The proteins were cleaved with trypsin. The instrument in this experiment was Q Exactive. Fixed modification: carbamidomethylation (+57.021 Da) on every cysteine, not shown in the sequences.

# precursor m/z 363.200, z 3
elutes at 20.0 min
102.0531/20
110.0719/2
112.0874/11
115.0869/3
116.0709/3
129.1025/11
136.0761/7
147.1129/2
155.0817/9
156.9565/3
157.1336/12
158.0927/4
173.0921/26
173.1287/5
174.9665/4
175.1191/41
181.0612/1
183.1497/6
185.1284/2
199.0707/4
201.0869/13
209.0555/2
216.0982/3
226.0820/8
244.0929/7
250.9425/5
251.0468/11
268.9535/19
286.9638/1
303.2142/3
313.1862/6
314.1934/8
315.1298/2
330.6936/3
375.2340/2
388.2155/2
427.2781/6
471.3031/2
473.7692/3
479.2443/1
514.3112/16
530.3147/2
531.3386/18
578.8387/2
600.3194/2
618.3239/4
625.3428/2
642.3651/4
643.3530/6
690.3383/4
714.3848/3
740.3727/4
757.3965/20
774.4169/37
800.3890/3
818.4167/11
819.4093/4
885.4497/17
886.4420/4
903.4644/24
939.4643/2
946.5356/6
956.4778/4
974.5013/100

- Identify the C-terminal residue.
  Arginine, symbol R.

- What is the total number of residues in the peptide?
  9 residues in total.

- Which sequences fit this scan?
  IAENESLRR (confidence 0.99)

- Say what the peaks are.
  974.5013	y8+
175.1191	y1+
774.4169	y6+
173.0921	int. AE-CO
903.4644	y7+
757.3965	y6-NH3+
531.3386	y4+
885.4497	y7-H2O+
514.3112	y4-NH3+
201.0869	int. AE
157.1336	a2+
112.0874	immonium R-NH3
226.0820	int. EN-H2O
314.1934	y2-NH3+
244.0929	int. EN
643.3530	y5-NH3+
427.2781	y3-NH3+
158.0927	y1-NH3+
886.4420	y7-NH3+
642.3651	y5-H2O+
216.0982	int. EN-CO
330.6936	y5++
185.1284	b2+
315.1298	int. AEN
479.2443	y8-NH3++

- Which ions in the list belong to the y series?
  y1, y4, y5, y6, y7 and y8.

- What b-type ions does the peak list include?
  b2.